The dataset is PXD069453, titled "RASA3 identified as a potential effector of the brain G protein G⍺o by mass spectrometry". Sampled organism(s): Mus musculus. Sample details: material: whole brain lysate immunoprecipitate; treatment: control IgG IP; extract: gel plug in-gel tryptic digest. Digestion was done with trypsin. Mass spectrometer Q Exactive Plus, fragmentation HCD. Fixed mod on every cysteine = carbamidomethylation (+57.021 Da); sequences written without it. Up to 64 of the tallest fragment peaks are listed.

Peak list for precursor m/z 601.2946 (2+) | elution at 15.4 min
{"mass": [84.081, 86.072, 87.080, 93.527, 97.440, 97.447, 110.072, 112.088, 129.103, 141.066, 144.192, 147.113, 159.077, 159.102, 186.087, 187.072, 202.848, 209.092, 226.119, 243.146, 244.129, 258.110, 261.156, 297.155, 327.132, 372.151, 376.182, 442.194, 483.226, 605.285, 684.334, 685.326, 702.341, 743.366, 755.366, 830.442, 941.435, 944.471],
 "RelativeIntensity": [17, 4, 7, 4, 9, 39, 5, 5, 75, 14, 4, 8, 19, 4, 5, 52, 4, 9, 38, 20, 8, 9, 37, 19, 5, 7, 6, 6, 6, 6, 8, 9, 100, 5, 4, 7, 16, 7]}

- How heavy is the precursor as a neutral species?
  1200.575 Da, obtained as 2 × (m/z − 1.00728).

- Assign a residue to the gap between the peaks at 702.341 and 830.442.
  The residue mass of lysine (K) is 128.095, which matches the gap of 128.101.

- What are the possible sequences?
  * GEANKPSAADNK - 99%

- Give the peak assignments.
  84.08 is immonium K-NH3, 129.10 is y1-H2O, 147.11 is y1, 159.08 is a2, 186.09 is internal AN, 187.07 is b2, 243.15 is y2-H2O, 244.13 is y2-NH3, 258.11 is b3, 261.16 is y2, 372.15 is b4, 376.18 is y3, 442.19 is internal PSAAD, 483.23 is b5-NH3, 605.29 is y6, 684.33 is b7, 685.33 is y7-NH3, 702.34 is y7, 755.37 is b8, 830.44 is y8, 941.44 is b10, 944.47 is y9

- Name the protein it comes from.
  Microtubule-associated protein 6 (Map6, Q7TSJ2), residues 471 to 482.

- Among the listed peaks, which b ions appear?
  b2, b3, b4, b7, b8 and b10.

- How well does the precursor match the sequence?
  Theory gives m/z 601.2940; the error is then +1.0 ppm.